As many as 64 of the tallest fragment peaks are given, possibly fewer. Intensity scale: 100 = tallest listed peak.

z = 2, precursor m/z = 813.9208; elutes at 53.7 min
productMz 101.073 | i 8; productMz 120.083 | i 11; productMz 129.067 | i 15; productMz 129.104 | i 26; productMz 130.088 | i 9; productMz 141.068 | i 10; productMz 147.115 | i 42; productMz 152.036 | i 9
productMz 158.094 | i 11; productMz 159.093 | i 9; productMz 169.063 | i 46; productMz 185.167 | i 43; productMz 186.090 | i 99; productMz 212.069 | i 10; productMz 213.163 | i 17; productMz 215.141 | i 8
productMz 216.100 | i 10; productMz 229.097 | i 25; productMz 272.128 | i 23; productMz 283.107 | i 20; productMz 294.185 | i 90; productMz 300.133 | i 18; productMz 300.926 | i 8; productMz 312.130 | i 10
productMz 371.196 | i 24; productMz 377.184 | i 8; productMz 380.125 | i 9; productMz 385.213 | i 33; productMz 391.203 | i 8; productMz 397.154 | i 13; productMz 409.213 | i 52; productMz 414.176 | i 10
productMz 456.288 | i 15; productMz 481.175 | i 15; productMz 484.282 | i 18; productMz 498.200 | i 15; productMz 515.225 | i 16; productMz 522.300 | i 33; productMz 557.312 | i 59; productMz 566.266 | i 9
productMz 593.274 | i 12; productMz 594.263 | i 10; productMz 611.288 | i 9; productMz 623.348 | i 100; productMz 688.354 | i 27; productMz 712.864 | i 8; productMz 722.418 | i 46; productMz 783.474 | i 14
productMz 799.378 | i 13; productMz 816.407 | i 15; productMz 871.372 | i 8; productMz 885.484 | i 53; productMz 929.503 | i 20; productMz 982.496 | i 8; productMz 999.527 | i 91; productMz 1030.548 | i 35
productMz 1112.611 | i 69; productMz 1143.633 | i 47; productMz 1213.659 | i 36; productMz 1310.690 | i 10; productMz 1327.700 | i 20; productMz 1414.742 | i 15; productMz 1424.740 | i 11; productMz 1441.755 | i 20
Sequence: GQNNTLNYVTLDFK (very strong)
Mods: none; Elemental formula: C72H111N19O24; Monoisotopic mass: 1625.8049 Da; Matched intensity: 65%; Cleavages seen: 12 of 13; Protein's organism: Leuconostoc gasicomitatum; Order not fixed by the main ion series: G1-Q2
Peak assignments: 101.073 [immonium Q] | 120.083 [immonium F] | 129.104 [y1-H2O] | 130.088 [y1-NH3] | 147.115 [y1] | 158.094 [a2] | 169.063 [b2-NH3] | 186.090 [b2] | 215.141 [int(TL)] | 216.100 [int(NT)] | 229.097 [int(NN)] | 283.107 [b3-NH3] | 294.185 [y2] | 300.133 [b3] | 377.184 [int(NYV)] | 391.203 [y3-H2O] | 397.154 [b4-NH3] | 409.213 [y3] | 414.176 [b4] | 498.200 [b5-NH3] | 515.225 [b5] | 522.300 [y4] | 611.288 [b6-NH3] | 623.348 [y5] | 712.864 [y12-NH3^2] | 722.418 [y6] | 885.484 [y7] | 982.496 [y8-NH3] | 999.527 [y8] | 1112.611 [y9] | 1213.659 [y10] | 1310.690 [y11-NH3] | 1327.700 [y11] | 1441.755 [y12]

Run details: Sample conditions: material: bacterial cells; medium: meat simulation medium; time: exponential growth phase. The sample was digested using trypsin. Instrument used: Q Exactive HF-X. Fragmentation used: HCD.